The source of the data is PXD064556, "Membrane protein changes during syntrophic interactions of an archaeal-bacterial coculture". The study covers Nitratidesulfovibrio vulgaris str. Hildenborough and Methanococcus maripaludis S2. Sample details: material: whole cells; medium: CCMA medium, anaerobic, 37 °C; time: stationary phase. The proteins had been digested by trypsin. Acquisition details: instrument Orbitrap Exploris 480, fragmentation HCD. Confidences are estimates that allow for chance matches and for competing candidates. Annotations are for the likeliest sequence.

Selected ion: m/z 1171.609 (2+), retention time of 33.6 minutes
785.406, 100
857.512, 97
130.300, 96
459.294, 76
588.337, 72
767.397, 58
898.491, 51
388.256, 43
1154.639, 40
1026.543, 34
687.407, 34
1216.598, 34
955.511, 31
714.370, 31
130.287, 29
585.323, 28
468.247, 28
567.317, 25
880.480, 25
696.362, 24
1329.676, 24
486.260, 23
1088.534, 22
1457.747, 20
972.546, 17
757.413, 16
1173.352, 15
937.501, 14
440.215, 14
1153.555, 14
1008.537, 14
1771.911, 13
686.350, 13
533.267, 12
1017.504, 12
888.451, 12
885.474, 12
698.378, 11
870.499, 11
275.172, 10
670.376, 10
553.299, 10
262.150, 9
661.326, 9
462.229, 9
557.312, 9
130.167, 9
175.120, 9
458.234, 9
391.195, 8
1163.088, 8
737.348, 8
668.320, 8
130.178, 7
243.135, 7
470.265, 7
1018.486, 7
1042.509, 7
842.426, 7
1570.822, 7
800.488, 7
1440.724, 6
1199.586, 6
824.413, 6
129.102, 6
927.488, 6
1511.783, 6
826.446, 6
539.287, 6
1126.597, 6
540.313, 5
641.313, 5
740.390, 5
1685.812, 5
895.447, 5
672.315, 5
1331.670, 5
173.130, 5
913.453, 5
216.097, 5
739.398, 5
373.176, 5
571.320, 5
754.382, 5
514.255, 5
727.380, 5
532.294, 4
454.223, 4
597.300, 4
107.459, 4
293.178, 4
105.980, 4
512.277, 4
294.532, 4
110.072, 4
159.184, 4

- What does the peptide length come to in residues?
  Residues: 21.

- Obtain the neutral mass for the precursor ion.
  The expression (m/z − 1.00728) × 2 evaluates to 2341.203 Da.

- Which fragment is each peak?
  y1 175.120
b2 243.135
y2 262.150
y3-H2O 373.176
y3 391.195
b4-H2O 440.215
y4 462.229
y5 533.267
b5-H2O 553.299
b5 571.320
b6-NH3 641.313
y6 661.326
b7-H2O 754.382
b8 885.474
y8 888.451
y9 1017.504
y10 1088.534
b10 1126.597
precursor-NH3++ 1163.088
y11-NH3 1199.586
y11 1216.598
y12 1329.676
y13-NH3 1440.724
y13 1457.747
y14 1570.822
y16 1771.911

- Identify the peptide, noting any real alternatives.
  LENTISNLQIQAENLQAAESR (0.99)

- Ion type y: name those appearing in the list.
  y1, y2, y3, y4, y5, y6, y8, y9, y10, y11, y12, y13, y14 and y16.

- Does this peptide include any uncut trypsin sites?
  Missed cleavages: none.